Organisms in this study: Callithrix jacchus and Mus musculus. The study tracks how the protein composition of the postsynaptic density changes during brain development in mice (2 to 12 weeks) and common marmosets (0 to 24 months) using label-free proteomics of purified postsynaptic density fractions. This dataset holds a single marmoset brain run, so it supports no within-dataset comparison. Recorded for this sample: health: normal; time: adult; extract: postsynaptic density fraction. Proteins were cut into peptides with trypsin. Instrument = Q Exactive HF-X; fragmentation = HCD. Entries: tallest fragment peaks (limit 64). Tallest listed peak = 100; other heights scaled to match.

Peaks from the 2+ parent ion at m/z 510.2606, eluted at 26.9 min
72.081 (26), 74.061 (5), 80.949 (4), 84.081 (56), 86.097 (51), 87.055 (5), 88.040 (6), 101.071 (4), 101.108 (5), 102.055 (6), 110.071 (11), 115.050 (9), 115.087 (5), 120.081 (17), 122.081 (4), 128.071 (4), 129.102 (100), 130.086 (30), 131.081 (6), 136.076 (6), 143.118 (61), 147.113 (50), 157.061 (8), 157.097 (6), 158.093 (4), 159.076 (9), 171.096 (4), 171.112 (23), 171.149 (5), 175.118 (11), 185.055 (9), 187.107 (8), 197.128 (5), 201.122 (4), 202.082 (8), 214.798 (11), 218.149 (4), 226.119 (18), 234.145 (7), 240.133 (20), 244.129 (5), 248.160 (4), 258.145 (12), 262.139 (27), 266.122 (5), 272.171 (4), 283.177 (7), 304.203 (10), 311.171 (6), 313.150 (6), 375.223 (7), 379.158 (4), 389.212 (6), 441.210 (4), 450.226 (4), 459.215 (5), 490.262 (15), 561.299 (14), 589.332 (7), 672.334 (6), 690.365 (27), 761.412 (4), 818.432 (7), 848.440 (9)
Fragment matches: 129.102 (y(1)-H2O), 84.081 (imm. K-NH3), 86.097 (imm. L/I), 147.113 (y(1)), 130.086 (y(1)-NH3), 262.139 (y(2)), 561.299 (y(4)), 185.055 (b(2)-NH3), 202.082 (b(2)), 375.223 (y(3)), 818.432 (y(6)), 102.055 (imm. E), 88.040 (imm. D), 313.150 (b(3)-NH3), 672.334 (y(5)-H2O), 459.215 (b(4)), 244.129 (y(2)-H2O), 87.055 (imm. N), 101.108 (imm. K), 441.210 (b(4)-H2O)
Match: SNKEWLDK - near certain
Modifications: none
Molecular formula: C45H70N12O15
Monoisotopic mass: 1018.5084 Da
Precursor mass error: -1.7 ppm
Intensity explained: 48%
Backbone bonds with an ion: 5 of 7
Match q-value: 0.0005
Measured neutral mass: 1018.507 Da
Order not shown by the fragments: S1-N2, K3-E4